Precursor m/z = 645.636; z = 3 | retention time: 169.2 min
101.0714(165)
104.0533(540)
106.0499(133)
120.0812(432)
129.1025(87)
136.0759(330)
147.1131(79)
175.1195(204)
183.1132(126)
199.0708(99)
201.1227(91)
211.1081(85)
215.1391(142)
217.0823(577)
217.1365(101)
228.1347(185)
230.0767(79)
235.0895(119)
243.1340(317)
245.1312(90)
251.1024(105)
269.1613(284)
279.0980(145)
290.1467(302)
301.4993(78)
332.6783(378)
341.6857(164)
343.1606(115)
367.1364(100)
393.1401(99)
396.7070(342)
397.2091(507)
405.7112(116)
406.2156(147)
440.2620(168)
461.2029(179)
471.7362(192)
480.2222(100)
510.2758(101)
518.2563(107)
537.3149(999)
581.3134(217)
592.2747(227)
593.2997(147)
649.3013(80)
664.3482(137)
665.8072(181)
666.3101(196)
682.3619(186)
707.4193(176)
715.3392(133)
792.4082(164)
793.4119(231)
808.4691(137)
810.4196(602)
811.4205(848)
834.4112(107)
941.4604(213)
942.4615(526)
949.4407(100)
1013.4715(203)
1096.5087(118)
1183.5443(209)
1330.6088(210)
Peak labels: 104.0533: M immonium | 120.0812: F immonium | 136.0759: Y immonium | 175.1195: y1 | 211.1081: b2-NH3 | 228.1347: b2 | 290.1467: y2 | 343.1606: b3 | 393.1401: internal NDY | 518.2563: y4 | 592.2747: y9^2+ | 649.3013: y5 | 665.8072: y10^2+ | 666.3101: y10^2+ isotope | 715.3392: y11^2+ | 834.4112: y6 | 949.4407: y7 | 1096.5087: y8 | 1183.5443: y9 | 1330.6088: y10
First choice: LNDYVFSFDK(+57.02)MLDDR
P(correct): 80%
Also possible: INDYVFSFDK(+57.02)MLDDR [10%]
Leucine and isoleucine cannot be told apart here.
Observed mass: 1933.886 Da

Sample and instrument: Conditions of this sample: organism: Gallus gallus; fraction: high-pH fraction 7. Enzyme: trypsin. Fragmentation was carried out by HCD, with Q Exactive as the instrument.